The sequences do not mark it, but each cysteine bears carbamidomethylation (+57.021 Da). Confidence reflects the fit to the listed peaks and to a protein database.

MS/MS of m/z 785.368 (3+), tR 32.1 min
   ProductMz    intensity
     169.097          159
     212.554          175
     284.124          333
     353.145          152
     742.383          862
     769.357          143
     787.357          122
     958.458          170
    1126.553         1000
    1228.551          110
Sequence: QPASSGASTPADSAPASEPASAGSPR (confidence 60%) / anything else (confidence 40%)
Peak assignments: y12 1126.553, y8 742.383, internal-PAD 284.124, y10 958.458, internal-PA 169.097, b9 787.357, b14 1228.551

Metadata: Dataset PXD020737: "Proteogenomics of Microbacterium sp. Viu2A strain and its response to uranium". organism=Microbacterium sp. Recorded for this sample: strain: Viu2A. The protease here was trypsin. The mass spectrometer was Q Exactive HF.